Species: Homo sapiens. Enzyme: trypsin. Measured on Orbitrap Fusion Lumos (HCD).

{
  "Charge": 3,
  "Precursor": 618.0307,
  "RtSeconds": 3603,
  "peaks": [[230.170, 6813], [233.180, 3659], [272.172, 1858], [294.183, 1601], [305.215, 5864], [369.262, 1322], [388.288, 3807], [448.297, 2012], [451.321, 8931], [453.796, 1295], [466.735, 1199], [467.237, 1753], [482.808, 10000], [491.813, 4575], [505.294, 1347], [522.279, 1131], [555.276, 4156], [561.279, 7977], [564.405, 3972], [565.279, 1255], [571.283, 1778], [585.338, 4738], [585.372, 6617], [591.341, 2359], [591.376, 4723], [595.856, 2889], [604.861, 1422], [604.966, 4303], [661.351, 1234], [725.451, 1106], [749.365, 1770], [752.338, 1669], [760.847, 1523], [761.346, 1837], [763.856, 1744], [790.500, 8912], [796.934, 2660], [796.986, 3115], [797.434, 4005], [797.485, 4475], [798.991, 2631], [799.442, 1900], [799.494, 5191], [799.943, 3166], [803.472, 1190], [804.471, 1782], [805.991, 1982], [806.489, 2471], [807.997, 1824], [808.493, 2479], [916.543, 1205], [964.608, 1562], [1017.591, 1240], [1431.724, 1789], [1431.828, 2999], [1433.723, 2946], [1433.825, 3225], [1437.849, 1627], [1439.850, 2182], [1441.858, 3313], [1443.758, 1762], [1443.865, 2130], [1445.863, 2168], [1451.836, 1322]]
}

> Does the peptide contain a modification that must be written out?
Yes, specifically a TMTpro tag on the N-terminus, a TMTpro tag on K1, phosphorylation on S4 and a TMTpro tag on K8.

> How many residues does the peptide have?
8 amino acid residues.

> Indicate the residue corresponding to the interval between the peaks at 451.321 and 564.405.
The observed gap, 113.084, agrees with the residue mass of leucine or isoleucine (L/I), 113.084.

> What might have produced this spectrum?
(tmtpro)-K(tmtpro)TGS(ph)PEIK(tmtpro), probability 99%

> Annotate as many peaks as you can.
  305.22 cleaved tag
  369.26 b1^2
  448.30 b3^2
  451.32 y1
  482.81 b4-98^2
  564.41 y2
  585.37 precursor-98^3
  595.86 b6-98^2
  790.50 y4
  916.54 y6-98
  964.61 b4-98
  1017.59 y7-98

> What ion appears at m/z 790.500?
Ion: y4. m/z: 790.500. Corresponds to the last 4 residues (PEIK), charge 1+.